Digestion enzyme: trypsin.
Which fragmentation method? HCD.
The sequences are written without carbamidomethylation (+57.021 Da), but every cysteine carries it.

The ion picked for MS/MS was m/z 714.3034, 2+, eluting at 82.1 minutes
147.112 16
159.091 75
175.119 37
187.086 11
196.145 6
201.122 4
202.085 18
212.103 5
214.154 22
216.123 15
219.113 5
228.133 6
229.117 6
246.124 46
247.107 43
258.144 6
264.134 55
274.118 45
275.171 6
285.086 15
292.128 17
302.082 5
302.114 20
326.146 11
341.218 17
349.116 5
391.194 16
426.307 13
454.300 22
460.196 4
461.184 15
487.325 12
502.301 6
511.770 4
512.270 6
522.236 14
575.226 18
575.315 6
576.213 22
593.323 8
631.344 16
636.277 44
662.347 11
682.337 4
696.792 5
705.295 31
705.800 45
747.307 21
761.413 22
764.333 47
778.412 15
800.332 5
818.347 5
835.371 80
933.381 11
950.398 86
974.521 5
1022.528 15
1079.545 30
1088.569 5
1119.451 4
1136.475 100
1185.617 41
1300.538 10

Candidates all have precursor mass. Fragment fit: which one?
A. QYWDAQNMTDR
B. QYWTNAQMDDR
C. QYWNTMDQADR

Choice A, QYWDAQNMTDR.

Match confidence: firm, 99%
Peak annotations: 159.091 (imm W), 175.119 (y1), 264.134 (a2), 274.118 (b2-H2O), 292.128 (b2), 302.114 (int. WD), 391.194 (y3), 460.196 (b3-H2O), 461.184 (b3-NH3), 522.236 (y4), 575.226 (b4-H2O), 576.213 (b4-NH3), 636.277 (y5), 705.295 (parent-H2O 2+), 705.800 (parent-H2O 2+ isotope), 747.307 (y6-NH3), 764.333 (y6), 818.347 (y7-NH3), 835.371 (y7), 933.381 (y8-NH3), 950.398 (y8), 1119.451 (y9-NH3), 1136.475 (y9)